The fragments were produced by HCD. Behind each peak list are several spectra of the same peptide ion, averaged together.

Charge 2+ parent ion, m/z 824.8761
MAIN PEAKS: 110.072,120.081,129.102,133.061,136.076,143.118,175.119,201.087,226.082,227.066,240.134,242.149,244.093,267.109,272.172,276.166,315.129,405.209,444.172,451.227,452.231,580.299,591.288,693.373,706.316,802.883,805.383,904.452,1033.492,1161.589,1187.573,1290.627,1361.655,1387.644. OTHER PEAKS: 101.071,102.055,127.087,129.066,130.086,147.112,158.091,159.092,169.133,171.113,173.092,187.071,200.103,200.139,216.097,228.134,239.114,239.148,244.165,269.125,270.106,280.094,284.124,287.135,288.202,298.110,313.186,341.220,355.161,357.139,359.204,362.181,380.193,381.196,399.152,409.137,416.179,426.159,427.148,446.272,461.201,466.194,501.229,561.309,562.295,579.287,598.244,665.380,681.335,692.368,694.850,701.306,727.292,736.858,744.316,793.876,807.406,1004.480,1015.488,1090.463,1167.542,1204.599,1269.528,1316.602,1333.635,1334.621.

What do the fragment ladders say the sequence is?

The precursor ion (m/z 824.8761, charge 2+) has a neutral mass of 1647.738 Da.

y series (read from the C-terminus; start 19.018, water plus a proton):
y1 175.119: +156.101 = R
y2 276.166: +101.047 = T
y3 405.209: +129.043 = E
y4 591.288: +186.079 = W
y5 706.316: +115.028 = D
y6 805.383: +99.067 = V
y7 904.452: +99.069 = V
y8 1033.492: +129.040 = E
y9 1161.589: +128.097 = K
y10 1334.621: +173.032 = E(+43.99)
What remains between the final y ion and the whole peptide (MH+)? 314.12 = tentatively Q + W, order unknown

b ions in order from the N-terminus, measured from a proton (1.007):
b2 244.093: +243.086 = tentatively D + Q, or E + N, or G + W, order unknown
b3 315.129: +71.036 = A

Reading, N- to C-terminus: <243.086>AE[Carboxy]KEVVDWETR (unresolved stretches are given as masses).

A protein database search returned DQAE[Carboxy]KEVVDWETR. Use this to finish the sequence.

243.086 Da is DQ, whose residues add up to 243.086.
Peptide mass: 1647.738 Da (calculated).

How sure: high, 99%
Fragment matches: 101.07 imm. Q; 102.06 imm. E; 158.09 y1-NH3; 159.09 imm. W; 175.12 y1; 200.10 int QA; 216.10 a2; 226.08 b2-H2O; 227.07 b2-NH3; 244.09 b2; 276.17 y2; 287.14 a3; 315.13 b3; 405.21 y3; 501.23 int QAE[Carboxy]K; 591.29 y4; 598.24 b5-H2O; 706.32 y5; 727.29 b6-H2O; 805.38 y6; 904.45 y7; 1015.49 y8-H2O; 1033.49 y8; 1161.59 y9; 1316.60 y10-H2O; 1334.62 y10; 1387.64 y11-H2O